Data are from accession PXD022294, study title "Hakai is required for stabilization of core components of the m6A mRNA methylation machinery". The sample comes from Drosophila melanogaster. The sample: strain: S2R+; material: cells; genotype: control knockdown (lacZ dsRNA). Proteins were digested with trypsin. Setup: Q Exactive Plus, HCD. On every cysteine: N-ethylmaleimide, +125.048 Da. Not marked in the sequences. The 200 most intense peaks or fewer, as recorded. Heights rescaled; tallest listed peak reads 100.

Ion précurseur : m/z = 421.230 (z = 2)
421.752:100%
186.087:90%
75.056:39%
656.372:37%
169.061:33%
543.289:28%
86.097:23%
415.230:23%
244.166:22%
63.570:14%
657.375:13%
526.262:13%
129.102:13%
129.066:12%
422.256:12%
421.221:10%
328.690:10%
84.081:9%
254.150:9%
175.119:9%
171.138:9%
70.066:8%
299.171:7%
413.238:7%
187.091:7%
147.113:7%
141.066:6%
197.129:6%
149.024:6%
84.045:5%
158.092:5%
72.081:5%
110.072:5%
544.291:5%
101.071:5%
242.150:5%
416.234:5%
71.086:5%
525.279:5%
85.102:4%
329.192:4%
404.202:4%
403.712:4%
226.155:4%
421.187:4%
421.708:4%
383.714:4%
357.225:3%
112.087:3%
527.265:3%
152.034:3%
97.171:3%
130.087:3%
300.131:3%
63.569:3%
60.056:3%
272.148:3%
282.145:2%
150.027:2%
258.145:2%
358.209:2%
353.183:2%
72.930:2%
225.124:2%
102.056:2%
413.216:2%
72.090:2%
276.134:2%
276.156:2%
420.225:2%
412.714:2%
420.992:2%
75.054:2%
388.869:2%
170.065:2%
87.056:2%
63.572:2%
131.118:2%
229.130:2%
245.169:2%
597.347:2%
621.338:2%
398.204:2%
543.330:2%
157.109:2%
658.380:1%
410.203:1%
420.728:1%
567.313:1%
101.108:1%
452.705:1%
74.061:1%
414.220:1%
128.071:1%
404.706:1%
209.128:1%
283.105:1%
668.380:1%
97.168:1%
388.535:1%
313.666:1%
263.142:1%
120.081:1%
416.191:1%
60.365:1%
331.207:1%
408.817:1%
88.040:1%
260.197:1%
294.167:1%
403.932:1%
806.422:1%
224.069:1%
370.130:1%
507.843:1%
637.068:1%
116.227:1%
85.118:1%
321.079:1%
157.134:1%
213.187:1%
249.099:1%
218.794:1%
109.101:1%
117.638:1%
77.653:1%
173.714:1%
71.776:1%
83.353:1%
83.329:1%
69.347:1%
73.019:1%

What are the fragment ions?
186.087 -> b2, 656.372 -> y6, 169.061 -> b2-NH3, 543.289 -> y5, 86.097 -> Imm-L/I, 415.230 -> y4, 244.166 -> y2, 657.375 -> y6 iso1, 526.262 -> y5-NH3, 129.102 -> y1-H2O, 328.690 -> y6++, 84.081 -> Imm-K-NH3, 70.066 -> Imm-P, 299.171 -> b3, 187.091 -> b2 iso1, 147.113 -> y1, 84.045 -> Imm-Q-NH3, 158.092 -> a2, 544.291 -> y5 iso1, 101.071 -> Imm-Q, 242.150 -> int QI, 416.234 -> y4 iso1, 329.192 -> y6++ iso1, 226.155 -> y2-H2O, 527.265 -> y5-NH3 iso1, 130.087 -> y1-NH3, 300.131 -> int QGN, 272.148 -> y5++, 282.145 -> b3-NH3, 358.209 -> y3, 413.216 -> int IQGN, 412.714 -> parent-NH3++, 170.065 -> b2-NH3 iso1, 87.056 -> Imm-N, 245.169 -> y2 iso1, 398.204 -> y4-NH3, 658.380 -> y6 iso2, 410.203 -> b4-NH3, 101.108 -> Imm-K

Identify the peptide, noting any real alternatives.
GQIQGNPK, probability 99%

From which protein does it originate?
RT02653p (Pvr-RA, C4IXZ5), residues 182 to 189 (not unique: other genes encoding it, 1).

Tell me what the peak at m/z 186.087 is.
The peak at m/z 186.087 is b2: the first 2 residues (GQ), charge 1+.

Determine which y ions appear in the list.
y1, y2, y3, y4, y5 and y6.